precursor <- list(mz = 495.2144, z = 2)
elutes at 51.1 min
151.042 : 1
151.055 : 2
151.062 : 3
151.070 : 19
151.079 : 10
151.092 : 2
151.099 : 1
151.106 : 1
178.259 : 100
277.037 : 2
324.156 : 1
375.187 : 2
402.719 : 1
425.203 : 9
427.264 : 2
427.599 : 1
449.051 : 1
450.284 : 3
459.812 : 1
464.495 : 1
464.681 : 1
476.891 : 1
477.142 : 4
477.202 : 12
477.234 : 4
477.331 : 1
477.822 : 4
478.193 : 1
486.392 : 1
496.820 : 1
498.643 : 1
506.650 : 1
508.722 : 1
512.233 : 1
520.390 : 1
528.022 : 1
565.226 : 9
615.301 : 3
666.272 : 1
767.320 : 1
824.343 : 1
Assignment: SQFDSTTGF
Probability: 0.90
Modified residues: none
Chemical formula: C43H60N10O17
Calculated mass: 988.4138 Da
Error: +0.5 ppm
Share of listed intensity explained: 12%
Backbone bonds with an ion: 5 of 8
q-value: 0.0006
Protein's organism: Homo sapiens
Observed mass: 988.414 Da
Residues the ladder does not order: S1-D4
Fragment ions:
m/z 324.16: y3+
m/z 425.20: y4+
m/z 512.23: y5+
m/z 478.19: b4+
m/z 565.23: b5+
m/z 666.27: b6+
m/z 767.32: b7+
m/z 824.34: b8+

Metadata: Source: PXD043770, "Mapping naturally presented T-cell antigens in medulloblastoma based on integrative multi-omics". Sampled organism(s): Homo sapiens. The sample: material: brain tumor tissue; clinical group: medulloblastoma; extract: HLA class I immunoprecipitation (W6/32). Digestion enzyme: none used. The instrument in this experiment was Orbitrap Fusion Lumos; ions were fragmented by CID.